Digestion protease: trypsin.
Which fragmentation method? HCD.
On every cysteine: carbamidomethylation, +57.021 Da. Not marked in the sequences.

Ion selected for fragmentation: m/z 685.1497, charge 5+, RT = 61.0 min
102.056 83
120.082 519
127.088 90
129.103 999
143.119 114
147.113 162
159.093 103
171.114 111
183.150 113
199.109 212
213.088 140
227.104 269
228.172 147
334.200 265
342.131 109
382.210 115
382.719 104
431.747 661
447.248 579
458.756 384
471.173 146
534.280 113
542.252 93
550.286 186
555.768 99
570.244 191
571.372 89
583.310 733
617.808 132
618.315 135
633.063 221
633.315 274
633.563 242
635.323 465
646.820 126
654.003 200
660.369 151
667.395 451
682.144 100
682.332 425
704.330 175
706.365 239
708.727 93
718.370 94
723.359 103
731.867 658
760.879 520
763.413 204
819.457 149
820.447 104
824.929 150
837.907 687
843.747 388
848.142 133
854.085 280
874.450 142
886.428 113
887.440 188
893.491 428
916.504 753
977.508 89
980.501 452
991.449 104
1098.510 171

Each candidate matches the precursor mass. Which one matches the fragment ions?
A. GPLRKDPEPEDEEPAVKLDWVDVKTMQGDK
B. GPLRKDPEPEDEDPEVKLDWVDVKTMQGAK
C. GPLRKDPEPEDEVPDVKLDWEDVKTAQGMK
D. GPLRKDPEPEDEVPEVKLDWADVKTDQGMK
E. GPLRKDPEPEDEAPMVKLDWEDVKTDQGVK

Candidate C: GPLRKDPEPEDEVPDVKLDWEDVKTAQGMK. The counts of b and y ions that match are 9 for A, 16 for B, 27 for C, 12 for D and 9 for E.

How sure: 99%
Matched peaks:
ion	m/z
y1	147.113
y5	534.280
y6	635.323
y7	763.413
y7^2	382.210
y8^2	431.747
y9	977.508
y11^2	646.820
y12^2	704.330
y13^2	760.879
y14^2	824.929
y14^3	550.286
y15^2	874.450
y15^3	583.310
y17^2	980.501
y17^3	654.003
y22^3	843.747
b6	667.395
b6^2	334.200
b8	893.491
b8^2	447.248
b11^2	617.808
b12^2	682.332
b13^2	731.867
b15^2	837.907
b16^2	887.440
b22^3	854.085
y1-H2O	129.103
b13-NH3^2	723.359
a2	127.088
int. PE-CO	199.109
int. DP	213.088
int. PE	227.104
int. VK	228.172
int. DPE	342.131
int. EPED	471.173
int. PEDEV	570.244
E immonium	102.056
W immonium	159.093
b11^2 M+1	618.315